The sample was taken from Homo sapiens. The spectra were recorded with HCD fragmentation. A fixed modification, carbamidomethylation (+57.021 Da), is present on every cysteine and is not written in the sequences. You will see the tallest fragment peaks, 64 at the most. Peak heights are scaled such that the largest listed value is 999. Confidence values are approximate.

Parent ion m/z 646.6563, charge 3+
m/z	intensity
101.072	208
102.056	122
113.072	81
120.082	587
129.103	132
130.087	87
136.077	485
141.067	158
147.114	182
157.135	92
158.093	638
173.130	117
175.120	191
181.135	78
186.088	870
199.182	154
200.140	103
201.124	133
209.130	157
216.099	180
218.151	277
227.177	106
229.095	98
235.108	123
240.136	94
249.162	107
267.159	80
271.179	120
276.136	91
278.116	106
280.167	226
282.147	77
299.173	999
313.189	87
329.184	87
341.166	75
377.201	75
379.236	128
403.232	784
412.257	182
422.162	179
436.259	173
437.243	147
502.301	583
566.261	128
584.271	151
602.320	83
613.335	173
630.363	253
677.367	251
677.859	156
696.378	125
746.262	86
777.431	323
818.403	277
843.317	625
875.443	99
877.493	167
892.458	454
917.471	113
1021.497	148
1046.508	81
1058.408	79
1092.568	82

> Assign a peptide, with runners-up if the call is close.
1. NAIIYNNNEDFQVGQAK | 99%

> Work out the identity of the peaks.
imm. Q (101.07), imm. E (102.06), imm. F (120.08), y1-H2O (129.10), y1-NH3 (130.09), imm. Y (136.08), y1 (147.11), a2 (158.09), b2 (186.09), int(II-CO) (199.18), y2-H2O (200.14), y2-NH3 (201.12), y2 (218.15), int(II) (227.18), int(NN) (229.10), a3 (271.18), int(FQ) (276.14), int(YN) (278.12), b3-NH3 (282.15), b3 (299.17), y3-NH3 (329.18), y4 (403.23), b4 (412.26), y5 (502.30), y6-NH3 (613.34), y6 (630.36), y7 (777.43), y8 (892.46), y9 (1021.50)